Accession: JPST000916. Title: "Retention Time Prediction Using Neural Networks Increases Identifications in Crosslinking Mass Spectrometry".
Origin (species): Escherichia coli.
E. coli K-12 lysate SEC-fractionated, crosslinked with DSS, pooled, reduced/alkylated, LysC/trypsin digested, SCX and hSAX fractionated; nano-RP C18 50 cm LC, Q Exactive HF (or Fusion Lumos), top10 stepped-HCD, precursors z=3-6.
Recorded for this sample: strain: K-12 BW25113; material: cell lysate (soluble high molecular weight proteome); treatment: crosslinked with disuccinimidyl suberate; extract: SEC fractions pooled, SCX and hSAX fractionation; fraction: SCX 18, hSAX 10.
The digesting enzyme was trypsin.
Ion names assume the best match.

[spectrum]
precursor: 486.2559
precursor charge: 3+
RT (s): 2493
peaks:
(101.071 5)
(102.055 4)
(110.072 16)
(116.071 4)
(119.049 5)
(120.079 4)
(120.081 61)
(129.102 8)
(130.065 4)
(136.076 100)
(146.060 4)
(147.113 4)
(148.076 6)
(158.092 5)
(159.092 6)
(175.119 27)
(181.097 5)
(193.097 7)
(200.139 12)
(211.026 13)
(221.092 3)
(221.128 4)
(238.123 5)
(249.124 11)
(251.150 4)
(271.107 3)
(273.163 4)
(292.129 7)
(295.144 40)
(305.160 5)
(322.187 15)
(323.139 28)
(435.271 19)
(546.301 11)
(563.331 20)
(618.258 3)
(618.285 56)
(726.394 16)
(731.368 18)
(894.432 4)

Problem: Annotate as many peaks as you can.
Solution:
* 136.076 = Imm-Y
* 120.081 = Imm-F
* 618.285 = b6
* 175.119 = y1
* 563.331 = y4
* 435.271 = y3
* 731.368 = b7
* 726.394 = y5
* 322.187 = y2
* 546.301 = y4-17
* 292.129 = YQ internal
* 101.071 = Imm-Q
* 305.160 = y2-17
* 158.092 = y1-17
* 894.432 = b8

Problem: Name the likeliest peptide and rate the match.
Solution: RTASSDLYQLFR - firm, 99%

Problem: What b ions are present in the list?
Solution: b6, b7 and b8.